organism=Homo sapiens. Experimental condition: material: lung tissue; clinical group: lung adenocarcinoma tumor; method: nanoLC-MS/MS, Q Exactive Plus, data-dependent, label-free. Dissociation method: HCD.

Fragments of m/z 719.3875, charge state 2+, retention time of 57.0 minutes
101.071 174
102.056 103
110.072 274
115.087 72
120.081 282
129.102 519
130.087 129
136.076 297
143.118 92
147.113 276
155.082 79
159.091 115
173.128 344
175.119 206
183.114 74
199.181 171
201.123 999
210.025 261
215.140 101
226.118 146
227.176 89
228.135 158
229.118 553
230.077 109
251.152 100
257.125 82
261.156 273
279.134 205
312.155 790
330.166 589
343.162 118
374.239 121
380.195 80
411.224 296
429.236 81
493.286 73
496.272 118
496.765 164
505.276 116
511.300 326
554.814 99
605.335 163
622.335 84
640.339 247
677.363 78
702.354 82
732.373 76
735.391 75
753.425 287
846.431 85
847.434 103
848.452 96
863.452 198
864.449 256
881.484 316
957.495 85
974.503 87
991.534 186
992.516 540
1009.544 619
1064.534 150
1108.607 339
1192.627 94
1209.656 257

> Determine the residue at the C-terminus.
Lysine [K].

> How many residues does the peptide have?
Length: 12 residues.

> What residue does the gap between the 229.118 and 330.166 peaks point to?
The observed gap, 101.048, agrees with the residue mass of threonine (T), 101.048.

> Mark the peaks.
101.07 (Q immonium); 102.06 (E immonium); 110.07 (H immonium); 129.10 (y1-H2O); 130.09 (y1-NH3); 147.11 (y1); 201.12 (a2); 215.14 (int. LT); 228.14 (int. VQ); 229.12 (b2); 251.15 (int. HL); 257.13 (int. QQ); 261.16 (y2); 312.16 (b3-H2O); 330.17 (b3); 374.24 (y3); 380.20 (int. IEH); 411.22 (b4-H2O); 429.24 (b4); 493.29 (y4-H2O); 496.27 (y8-H2O(2+)); 496.77 (y8-NH3(2+)); 505.28 (y8(2+)); 511.30 (y4); 554.81 (y9(2+)); 605.34 (y10(2+)); 622.34 (y5-H2O); 640.34 (y5); 753.43 (y6); 864.45 (y7-NH3); 881.48 (y7); 991.53 (y8-H2O); 992.52 (y8-NH3); 1009.54 (y8); 1064.53 (b9); 1108.61 (y9); 1192.63 (y10-NH3); 1209.66 (y10)

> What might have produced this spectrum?
1. DLTVQQIEHLNK - near certain, 99%

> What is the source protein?
UTP--glucose-1-phosphate uridylyltransferase (UGP2, Q16851), residues 140 to 151.

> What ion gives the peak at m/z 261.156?
The peak at m/z 261.156 belongs to y2, i.e. the last 2 residues (NK), charge 1+.

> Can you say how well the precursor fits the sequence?
The theoretical value, m/z 719.3884, yields a relative error of -1.3 ppm.